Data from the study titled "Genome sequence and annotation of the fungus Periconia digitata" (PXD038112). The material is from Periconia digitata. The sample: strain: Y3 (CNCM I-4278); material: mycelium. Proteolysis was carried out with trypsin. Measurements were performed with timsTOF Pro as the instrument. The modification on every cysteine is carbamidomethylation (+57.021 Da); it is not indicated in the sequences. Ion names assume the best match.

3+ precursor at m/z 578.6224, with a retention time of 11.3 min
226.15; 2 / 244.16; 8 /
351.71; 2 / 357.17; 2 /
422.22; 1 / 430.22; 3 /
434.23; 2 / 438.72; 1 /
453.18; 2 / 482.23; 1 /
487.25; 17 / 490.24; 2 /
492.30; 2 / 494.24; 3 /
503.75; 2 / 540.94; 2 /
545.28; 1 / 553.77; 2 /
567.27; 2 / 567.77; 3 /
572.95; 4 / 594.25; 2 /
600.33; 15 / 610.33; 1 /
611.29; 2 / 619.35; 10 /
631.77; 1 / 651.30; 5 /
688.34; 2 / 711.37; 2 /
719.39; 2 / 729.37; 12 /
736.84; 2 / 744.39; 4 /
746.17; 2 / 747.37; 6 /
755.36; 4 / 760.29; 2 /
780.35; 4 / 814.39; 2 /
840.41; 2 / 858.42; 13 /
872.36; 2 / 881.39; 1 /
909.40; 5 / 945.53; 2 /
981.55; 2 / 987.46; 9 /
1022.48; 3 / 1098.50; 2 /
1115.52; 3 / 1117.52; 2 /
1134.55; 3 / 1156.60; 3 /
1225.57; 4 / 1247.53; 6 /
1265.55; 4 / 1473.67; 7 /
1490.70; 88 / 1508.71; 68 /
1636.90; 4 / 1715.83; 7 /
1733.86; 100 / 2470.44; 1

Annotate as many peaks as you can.
244.16 (y2 +PK), 487.25 (y5 +GAD), 600.33 (y6 +L), 729.37 (y7 +E), 858.42 (y8 +E), 987.46 (y9 +E), 1115.52 (y10 +Q), 1508.71 (y14), 619.35 (b6), 1134.55 (b10), 567.77 (b10++), 688.34 (b13++ +LGA), 1490.70 (b14 +D), 711.37 (y7-H2O), 840.41 (y8-H2O), 1225.57 (y11-H2O), 430.22 (b8-NH3++), 494.24 (b9-H2O++), 1117.52 (b10-NH3), 1473.67 (b14-NH3), 736.84 (b14-H2O++), 572.95 (p-NH3+++), 1733.86 (p), 357.17 (int LGAD), 651.30 (int PPAQQE)

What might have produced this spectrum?
#1 PKPPAQQEEELGADPK - 0.99

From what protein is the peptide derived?
RNA polymerase Rpb4/RPC9 core domain-containing protein (PDIGIT_LOCUS5152, A0A9W4XHS4), residues 28 to 43.

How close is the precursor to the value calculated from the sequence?
Taking 578.6283 as the calculated m/z, the error equals -10.3 ppm.

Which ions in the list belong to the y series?
y2, y5, y6, y7, y8, y9, y10 and y14.